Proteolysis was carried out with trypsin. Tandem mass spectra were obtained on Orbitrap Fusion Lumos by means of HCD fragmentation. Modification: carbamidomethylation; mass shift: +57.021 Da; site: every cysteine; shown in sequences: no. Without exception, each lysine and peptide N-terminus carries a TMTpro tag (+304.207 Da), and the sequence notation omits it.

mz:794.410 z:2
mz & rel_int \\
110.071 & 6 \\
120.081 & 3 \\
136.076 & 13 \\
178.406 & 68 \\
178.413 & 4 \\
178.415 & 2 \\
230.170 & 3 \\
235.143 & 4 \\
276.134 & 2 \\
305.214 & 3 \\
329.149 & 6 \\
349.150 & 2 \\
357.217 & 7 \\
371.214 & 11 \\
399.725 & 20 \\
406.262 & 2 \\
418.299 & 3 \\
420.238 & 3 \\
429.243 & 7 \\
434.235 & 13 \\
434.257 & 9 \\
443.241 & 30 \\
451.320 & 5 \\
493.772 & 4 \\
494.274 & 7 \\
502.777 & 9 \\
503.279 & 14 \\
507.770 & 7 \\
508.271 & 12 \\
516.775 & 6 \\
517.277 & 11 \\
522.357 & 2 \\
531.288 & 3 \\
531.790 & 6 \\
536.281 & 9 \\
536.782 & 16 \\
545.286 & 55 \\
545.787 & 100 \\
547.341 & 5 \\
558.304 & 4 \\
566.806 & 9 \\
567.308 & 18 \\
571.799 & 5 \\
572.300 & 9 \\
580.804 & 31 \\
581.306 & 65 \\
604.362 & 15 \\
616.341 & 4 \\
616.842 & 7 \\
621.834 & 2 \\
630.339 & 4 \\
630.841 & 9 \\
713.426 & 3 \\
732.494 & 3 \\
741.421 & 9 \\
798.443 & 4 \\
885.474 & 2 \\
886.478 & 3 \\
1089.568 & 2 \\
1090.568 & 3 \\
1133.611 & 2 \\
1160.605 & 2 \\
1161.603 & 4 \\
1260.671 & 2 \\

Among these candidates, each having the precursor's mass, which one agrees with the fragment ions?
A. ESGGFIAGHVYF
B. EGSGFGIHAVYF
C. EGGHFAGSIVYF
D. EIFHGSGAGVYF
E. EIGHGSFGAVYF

Result: E, EIGHGSFGAVYF.

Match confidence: confident, 99%
Identified fragments: 110.071 is immonium H, 120.081 is immonium F, 136.076 is immonium Y, 276.134 is FGA internal, 305.214 is whole tag, 329.149 is y2, 349.150 is GSFG internal, 406.262 is a1, 434.235 is b6-H2O²⁺, 434.257 is b1, 443.241 is b6²⁺, 507.770 is b7-H2O²⁺, 516.775 is b7²⁺, 536.281 is b8-H2O²⁺, 545.286 is b8²⁺, 547.341 is b2, 571.799 is b9-H2O²⁺, 580.804 is b9²⁺, 604.362 is b3, 630.339 is b10²⁺, 713.426 is a4, 741.421 is b4, 798.443 is b5, 885.474 is b6, 1089.568 is b8, 1160.605 is b9